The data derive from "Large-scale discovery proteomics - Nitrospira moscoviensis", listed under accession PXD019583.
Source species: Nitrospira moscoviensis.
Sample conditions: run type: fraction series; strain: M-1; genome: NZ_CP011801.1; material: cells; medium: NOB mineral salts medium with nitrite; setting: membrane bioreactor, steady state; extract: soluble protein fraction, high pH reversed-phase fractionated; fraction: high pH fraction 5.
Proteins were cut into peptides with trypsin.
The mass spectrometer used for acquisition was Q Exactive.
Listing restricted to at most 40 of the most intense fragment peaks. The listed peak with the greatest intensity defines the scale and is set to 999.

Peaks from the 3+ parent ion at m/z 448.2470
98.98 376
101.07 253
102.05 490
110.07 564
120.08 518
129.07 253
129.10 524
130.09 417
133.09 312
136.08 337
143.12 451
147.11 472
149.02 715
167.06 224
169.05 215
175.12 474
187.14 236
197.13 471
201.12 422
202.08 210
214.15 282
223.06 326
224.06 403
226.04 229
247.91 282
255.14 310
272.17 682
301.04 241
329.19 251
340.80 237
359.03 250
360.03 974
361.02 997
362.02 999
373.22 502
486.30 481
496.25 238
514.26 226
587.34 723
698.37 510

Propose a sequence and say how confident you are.
QINSALETLTPR
Assignment confidence: secure, 99%

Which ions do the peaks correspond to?
175.12 is y1 | 272.17 is y2 | 373.22 is y3 | 486.30 is y4 | 587.34 is y5 | 514.26 is b5 | 255.14 is y2-NH3 | 698.37 is y6-H2O | 496.25 is b5-H2O | 101.07 is a1 | 214.15 is a2 | 102.05 is immonium E

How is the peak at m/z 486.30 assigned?
The peak at m/z 486.30 comes from y4, that is, the last 4 residues (LTPR), charge 1+.

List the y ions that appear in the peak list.
y1, y2, y3, y4 and y5.